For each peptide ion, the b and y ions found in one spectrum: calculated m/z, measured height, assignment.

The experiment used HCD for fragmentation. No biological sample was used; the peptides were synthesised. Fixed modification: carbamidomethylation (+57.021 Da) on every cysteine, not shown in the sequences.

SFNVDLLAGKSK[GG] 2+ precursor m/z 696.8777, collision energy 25
235.108	120	b2
261.156	110	y1
348.188	240	y2
349.151	410	b3
448.219	230	b4
476.283	110	y3
533.304	779	y4
563.246	210	b5
579.828	140	y10²⁺
604.341	999	y5
653.362	10	y11²⁺
676.330	270	b6
717.425	769	y6
789.414	240	b7
830.509	320	y7
860.451	200	b8
917.473	40	b9
945.536	929	y8
1044.605	230	y9
1045.568	90	b10
1132.600	80	b11
1158.648	120	y10

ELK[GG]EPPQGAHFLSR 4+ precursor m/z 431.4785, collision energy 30
175.119	80	y1
243.134	20	b2
262.151	110	y2
330.185	170	y5²⁺
338.182	50	y9³⁺
365.703	40	y6²⁺
370.533	250	y10³⁺
375.235	160	y3
394.214	230	y7²⁺
450.226	300	b11³⁺
458.243	130	y8²⁺
485.272	60	b3
494.260	40	y12³⁺
506.770	999	y9²⁺
522.303	360	y4
555.296	679	y10²⁺
614.314	40	b4
619.817	10	y11²⁺
659.362	170	y5
730.399	70	y6
787.421	410	y7
915.480	130	y8
1012.532	60	y9

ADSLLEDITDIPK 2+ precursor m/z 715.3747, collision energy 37
147.113	110	y1
187.071	320	b2
244.166	999	y2
274.103	559	b3
357.250	140	y3
387.187	110	b4
472.277	110	y4
500.271	30	b5
573.324	110	y5
686.408	70	y6
744.341	10	b7
801.435	120	y7
930.478	160	y8
1043.562	110	y9
1156.646	10	y10